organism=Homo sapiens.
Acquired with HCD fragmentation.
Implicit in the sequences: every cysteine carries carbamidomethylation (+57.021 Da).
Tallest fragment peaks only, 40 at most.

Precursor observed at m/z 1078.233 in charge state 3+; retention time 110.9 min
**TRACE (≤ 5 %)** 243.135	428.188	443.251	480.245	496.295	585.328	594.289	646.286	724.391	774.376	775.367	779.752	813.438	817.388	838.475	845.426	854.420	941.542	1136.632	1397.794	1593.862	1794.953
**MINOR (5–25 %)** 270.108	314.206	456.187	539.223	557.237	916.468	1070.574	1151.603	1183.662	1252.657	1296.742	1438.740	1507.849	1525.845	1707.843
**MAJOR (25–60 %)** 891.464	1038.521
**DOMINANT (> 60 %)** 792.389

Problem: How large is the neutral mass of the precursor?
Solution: The expression (m/z − 1.00728) × 3 evaluates to 3231.677 Da.

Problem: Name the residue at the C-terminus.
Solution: Lysine (K).

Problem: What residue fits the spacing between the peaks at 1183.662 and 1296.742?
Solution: A residue mass of 113.084, that of leucine or isoleucine (L/I), matches the observed gap of 113.080.

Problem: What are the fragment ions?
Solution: 480.25 (y4); 594.29 (y5 +N); 792.39 (y7 +PT); 891.46 (y8 +V); 1038.52 (y9 +F); 1151.60 (y10 +L); 1252.66 (y11 +T); 1438.74 (y12 +W); 1707.84 (y15 +PGD); 854.42 (y15++); 314.21 (b3 +SLL); 443.25 (b4 +E); 585.33 (b6 +AA); 813.44 (b8 +DL); 941.54 (b9 +K); 1070.57 (b10 +E); 1183.66 (b11 +L); 1296.74 (b12 +L); 1397.79 (b13 +T); 1525.85 (b14 +Q); 1794.95 (b17 +PGD); 774.38 (y7-H2O); 775.37 (y7-NH3); 845.43 (y15-H2O++); 1507.85 (b14-H2O); 243.14 (int. LE); 270.11 (int. PGD); 456.19 (int. PGDW); 557.24 (int. PGDWT); 646.29 (int. PTNDAF)

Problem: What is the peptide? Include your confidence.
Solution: SLLEAADLKELLTQPGDWTLFVPTNDAFK [0.99]

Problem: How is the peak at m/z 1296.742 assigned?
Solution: m/z 1296.742: b12, the first 12 residues (SLLEAADLKELL), charge 1+.

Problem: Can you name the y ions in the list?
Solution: y4, y5, y7, y8, y9, y10, y11, y12 and y15.

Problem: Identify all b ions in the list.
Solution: b3, b4, b6, b8, b9, b10, b11, b12, b13, b14 and b17.

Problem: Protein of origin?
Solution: Periostin (POSTN, Q15063), residues 514 to 542.